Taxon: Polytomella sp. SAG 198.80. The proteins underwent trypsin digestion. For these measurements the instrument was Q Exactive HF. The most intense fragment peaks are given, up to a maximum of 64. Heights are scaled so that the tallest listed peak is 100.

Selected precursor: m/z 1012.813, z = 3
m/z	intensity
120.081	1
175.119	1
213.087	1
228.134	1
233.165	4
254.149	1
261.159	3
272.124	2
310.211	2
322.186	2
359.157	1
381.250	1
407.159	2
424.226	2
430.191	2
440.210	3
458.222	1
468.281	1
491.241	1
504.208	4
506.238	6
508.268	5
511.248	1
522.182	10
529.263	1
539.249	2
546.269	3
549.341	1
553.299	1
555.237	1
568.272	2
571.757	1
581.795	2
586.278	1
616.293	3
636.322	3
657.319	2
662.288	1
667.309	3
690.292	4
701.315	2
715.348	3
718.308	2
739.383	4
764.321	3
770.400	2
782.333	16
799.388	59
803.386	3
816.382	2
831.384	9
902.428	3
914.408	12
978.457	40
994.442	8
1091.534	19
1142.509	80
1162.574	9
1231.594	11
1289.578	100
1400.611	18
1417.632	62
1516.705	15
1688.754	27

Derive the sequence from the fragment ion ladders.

The neutral mass calculated from the precursor m/z 1012.813 and charge 3+ is 3035.417 Da.

y series | from C-terminus | start H2O + H+ (19.018):
y1 175.119: +156.101 = R
y2 322.186: +147.067 = F
y3 508.268: +186.082 = W
y4 636.322: +128.054 = Q
y5 799.388: +163.066 = Y
y6 914.408: +115.020 = D
y8 1142.509: +228.101 = tentatively D + L/I, or E + V, or M + P, or N + N, order unknown
y9 1289.578: +147.069 = F
y10 1417.632: +128.054 = Q
y11 1516.705: +99.073 = V
y13 1688.754: +172.049 = tentatively D + G, order unknown
How far from the last y ion to MH+? 1347.67 = an open gap

b-ion ladder, read starting at the N-terminus, from a single proton (1.007):
b2 261.159: +260.152 = tentatively F + L/I, order unknown
b3 424.226: +163.067 = Y
b4 539.249: +115.023 = D
b5 667.309: +128.060 = Q
b6 782.333: +115.024 = D
b8 978.457: +196.124 = tentatively P + V, order unknown
b9 1091.534: +113.077 = L/I
b10 1162.574: +71.040 = A

From b 1162.574, y 1688.754 and the neutral mass: 186.10 = tentatively S + V, order unknown

These singly charged ions give only part of the sequence: (260.152 Da)YDQD(196.124 Da)LA(186.10 Da)(172.049 Da)VQF(228.101 Da)DYQWFR. Each L may be isoleucine.

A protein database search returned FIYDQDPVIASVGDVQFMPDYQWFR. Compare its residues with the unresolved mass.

260.152 Da is FI, whose residues add up to 260.152.
196.124 Da is PV, whose residues add up to 196.121.
186.10 Da is SV, whose residues add up to 186.100.
172.049 Da is GD, whose residues add up to 172.048.
228.101 Da is MP, whose residues add up to 228.093.
The peptide's calculated mass is 3035.416 Da.

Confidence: very strong, 99%
Labelled peaks: 175.12 [y1], 322.19 [y2], 508.27 [y3], 636.32 [y4], 799.39 [y5], 914.41 [y6], 506.24 [y7^2], 1142.51 [y8], 571.76 [y8^2], 1289.58 [y9], 1417.63 [y10], 1516.71 [y11], 1688.75 [y13], 261.16 [b2], 424.23 [b3], 539.25 [b4], 667.31 [b5], 782.33 [b6], 978.46 [b8], 1091.53 [b9], 1162.57 [b10], 491.24 [y3-17], 994.44 [y7-17], 1400.61 [y10-17], 764.32 [b6-18], 1231.59 [b11-18], 233.17 [a2], 213.09 [int(DP)], 228.13 [int(VQ)], 272.12 [int(VGD)], 310.21 [int(PVI)], 359.16 [int(SVGD)], 381.25 [int(PVIA)], 407.16 [int(YDQ)], 440.21 [int(QDPV)], 468.28 [int(PVIAS)], 504.21 [int(PDYQ)], 522.18 [int(YDQD)], 690.29 [int(PDYQW)], 120.08 [immonium F]